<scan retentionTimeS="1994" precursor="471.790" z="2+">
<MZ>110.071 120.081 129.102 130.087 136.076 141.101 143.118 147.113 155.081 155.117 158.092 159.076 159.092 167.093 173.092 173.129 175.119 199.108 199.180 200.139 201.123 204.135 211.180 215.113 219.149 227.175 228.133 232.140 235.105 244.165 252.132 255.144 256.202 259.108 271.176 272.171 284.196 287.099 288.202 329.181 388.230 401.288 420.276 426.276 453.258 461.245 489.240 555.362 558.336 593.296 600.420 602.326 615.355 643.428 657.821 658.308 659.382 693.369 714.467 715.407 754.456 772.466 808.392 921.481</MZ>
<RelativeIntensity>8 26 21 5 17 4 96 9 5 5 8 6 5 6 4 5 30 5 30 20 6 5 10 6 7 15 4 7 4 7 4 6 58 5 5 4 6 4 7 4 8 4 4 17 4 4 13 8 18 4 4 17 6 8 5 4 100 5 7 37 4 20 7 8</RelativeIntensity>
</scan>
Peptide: [Carbamidomethyl]-LITGLGVGR (85%)
Mods: carbamidomethylation on the N-terminus; Formula: C41H75N13O12; Theoretical neutral mass: 941.5658 Da; Bond coverage: 6 of 8; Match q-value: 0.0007; Protein match: MYB binding protein 1a (MYBBP1A, A0A9L0STM6); Neutral mass: 941.565 Da
Fragment assignments: 143.118 = a(1), 158.092 = y(1)-NH3, 159.076 = int. TG, 175.119 = y(1), 215.113 = y(2)-NH3, 228.133 = int. GLG, 232.140 = y(2), 256.202 = a(2), 284.196 = b(2), 329.181 = int. TGLG, 388.230 = y(4), 558.336 = y(6), 659.382 = y(7), 754.456 = y(8)-H2O, 772.466 = y(8)

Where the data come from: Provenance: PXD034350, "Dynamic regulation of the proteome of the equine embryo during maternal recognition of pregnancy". The sample originates from Equus caballus. Experimental condition: material: embryo (conceptus). The protein sample was treated with trypsin for digestion. Note that the data were acquired on Q Exactive HF with HCD fragmentation.